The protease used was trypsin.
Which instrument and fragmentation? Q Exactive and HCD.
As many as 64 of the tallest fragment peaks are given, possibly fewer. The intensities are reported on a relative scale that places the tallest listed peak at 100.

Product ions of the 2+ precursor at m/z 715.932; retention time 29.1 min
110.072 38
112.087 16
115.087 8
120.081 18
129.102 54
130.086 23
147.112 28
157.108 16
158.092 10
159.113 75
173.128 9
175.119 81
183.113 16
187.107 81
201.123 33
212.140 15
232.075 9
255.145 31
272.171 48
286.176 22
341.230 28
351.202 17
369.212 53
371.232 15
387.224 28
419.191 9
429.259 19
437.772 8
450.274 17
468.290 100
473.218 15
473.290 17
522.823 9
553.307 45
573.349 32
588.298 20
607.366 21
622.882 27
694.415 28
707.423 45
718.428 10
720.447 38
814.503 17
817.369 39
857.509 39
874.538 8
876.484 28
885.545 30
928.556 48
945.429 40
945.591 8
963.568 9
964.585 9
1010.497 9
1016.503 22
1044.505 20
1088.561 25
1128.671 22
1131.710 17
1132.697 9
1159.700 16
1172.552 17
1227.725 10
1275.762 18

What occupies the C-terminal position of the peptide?
Arginine, symbol R.

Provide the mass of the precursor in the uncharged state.
The neutral mass is 1429.849 Da, from (m/z − 1.00728) × 2.

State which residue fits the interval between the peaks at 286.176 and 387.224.
With a residue mass of 101.048, threonine (T) matches the gap of 101.048.

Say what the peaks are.
m/z 175.119: y1
m/z 272.171: y2
m/z 468.290: y4
m/z 874.538: y7
m/z 437.772: y7^2
m/z 473.290: y8^2
m/z 522.823: y9^2
m/z 573.349: y10^2
m/z 622.882: y11^2
m/z 187.107: b2
m/z 286.176: b3
m/z 387.224: b4
m/z 963.568: b9
m/z 1159.700: b11
m/z 157.108: y1-H2O
m/z 158.092: y1-NH3
m/z 255.145: y2-NH3
m/z 607.366: y5-NH3
m/z 720.447: y6-NH3
m/z 857.509: y7-NH3
m/z 429.259: y7-NH3^2
m/z 928.556: y8-NH3
m/z 1128.671: y10-NH3
m/z 1227.725: y11-NH3
m/z 369.212: b4-H2O
m/z 159.113: a2
m/z 707.423: precursor-NH3^2
m/z 173.128: internal-VT-CO
m/z 183.113: internal-VT-H2O
m/z 201.123: internal-VT
m/z 110.072: imm. H
m/z 112.087: imm. R-NH3

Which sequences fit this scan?
SVVTVAHLRPVPR
How sure: 0.99
Runners-up: none

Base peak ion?
That's y4 at m/z 468.290, in other words the last 4 residues (PVPR), charge 1+.

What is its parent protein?
E3 ubiquitin-protein ligase NRDP1 (RNF41, Q9H4P4), residues 58 to 70.

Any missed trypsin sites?
Zero missed sites.